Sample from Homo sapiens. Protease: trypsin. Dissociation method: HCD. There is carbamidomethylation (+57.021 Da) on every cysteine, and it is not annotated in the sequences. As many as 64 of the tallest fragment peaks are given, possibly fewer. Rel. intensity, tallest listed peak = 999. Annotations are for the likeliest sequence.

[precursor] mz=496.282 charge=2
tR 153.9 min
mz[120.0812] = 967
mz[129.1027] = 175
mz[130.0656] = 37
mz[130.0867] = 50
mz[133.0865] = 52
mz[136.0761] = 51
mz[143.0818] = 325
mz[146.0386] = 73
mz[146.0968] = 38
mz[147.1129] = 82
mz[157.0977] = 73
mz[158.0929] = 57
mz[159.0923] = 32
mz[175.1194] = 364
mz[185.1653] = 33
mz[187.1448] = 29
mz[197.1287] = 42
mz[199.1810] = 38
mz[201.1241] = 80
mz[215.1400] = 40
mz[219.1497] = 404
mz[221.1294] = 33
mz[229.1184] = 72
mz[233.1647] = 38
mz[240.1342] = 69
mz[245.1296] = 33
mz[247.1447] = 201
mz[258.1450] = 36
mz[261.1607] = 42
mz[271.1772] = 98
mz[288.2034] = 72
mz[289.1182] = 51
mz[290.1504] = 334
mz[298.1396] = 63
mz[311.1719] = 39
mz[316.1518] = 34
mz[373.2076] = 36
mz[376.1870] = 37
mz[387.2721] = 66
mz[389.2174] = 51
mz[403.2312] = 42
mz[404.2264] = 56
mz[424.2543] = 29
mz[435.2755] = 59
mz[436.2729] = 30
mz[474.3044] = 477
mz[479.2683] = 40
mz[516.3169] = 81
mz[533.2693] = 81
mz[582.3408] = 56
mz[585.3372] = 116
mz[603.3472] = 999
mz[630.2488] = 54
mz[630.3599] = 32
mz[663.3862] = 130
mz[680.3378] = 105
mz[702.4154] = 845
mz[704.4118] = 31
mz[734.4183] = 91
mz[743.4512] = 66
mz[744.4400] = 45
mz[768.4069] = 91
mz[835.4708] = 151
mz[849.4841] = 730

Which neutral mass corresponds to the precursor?
990.549 Da, which is the difference m/z − 1.00728 multiplied by 2.

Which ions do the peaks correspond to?
175.1194 y1, 288.2034 y2, 387.2721 y3, 474.3044 y4, 603.3472 y5, 702.4154 y6, 849.4841 y7, 143.0818 b1, 290.1504 b2, 389.2174 b3, 158.0929 y1-NH3, 271.1772 y2-NH3, 585.3372 y5-H2O, 201.1241 int VE-CO, 219.1497 int FV-CO, 229.1184 int VE, 247.1447 int FV, 298.1396 int VES-H2O, 316.1518 int VES, 376.1870 int FVE, 120.0812 immonium F

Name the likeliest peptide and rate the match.
(carb)-VFVESVLR
Estimated confidence: very strong, 99%

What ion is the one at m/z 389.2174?
At m/z 389.2174: b3, corresponding to the first 3 residues (VFV), charge 1+.

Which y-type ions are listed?
y1, y2, y3, y4, y5, y6 and y7.